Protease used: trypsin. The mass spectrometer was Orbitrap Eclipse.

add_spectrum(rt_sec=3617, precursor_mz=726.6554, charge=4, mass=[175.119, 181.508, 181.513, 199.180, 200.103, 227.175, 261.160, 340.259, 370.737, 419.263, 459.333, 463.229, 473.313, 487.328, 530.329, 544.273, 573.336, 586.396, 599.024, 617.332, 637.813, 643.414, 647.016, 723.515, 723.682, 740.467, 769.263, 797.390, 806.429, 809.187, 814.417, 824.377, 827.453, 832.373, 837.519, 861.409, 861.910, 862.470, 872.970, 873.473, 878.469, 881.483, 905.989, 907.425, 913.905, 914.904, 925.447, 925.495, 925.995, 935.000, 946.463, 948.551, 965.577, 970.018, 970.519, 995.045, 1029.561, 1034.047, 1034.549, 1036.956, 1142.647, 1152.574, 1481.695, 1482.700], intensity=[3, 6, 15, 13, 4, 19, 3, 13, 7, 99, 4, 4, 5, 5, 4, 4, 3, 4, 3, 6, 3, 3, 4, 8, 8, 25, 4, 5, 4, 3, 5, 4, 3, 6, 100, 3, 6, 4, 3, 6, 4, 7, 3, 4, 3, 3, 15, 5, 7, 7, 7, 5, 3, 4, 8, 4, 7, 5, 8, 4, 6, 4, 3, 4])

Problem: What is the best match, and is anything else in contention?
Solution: LLLFVDDVNLPARDAASGAQPPIELLR (99%)

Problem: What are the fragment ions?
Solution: y1 175.119, a2 199.180, int(AQ) 200.103, b2 227.175, int(LF) 261.160, b3 340.259, y6++ 370.737, y7++ 419.263, a4 459.333, int(LLFV) 473.313, b4 487.328, y4 530.329, b5 586.396, y5 643.414, y6 740.467, y23+++ 806.429, y7 837.519, b16++ 862.470, y17-NH3++ 872.970, y17-NH3++ M+1 873.473, y17++ 881.483, b17++ 905.989, b18-H2O++ 925.495, b18-H2O++ M+1 925.995, y8-NH3 948.551, y8 965.577, b19++ 970.018, b19++ M+1 970.519, y19++ 995.045, b9 1029.561, b20++ 1034.047, b20++ M+1 1034.549, b10 1142.647

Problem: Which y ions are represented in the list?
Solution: y1, y4, y5, y6, y7, y8, y17, y19 and y23.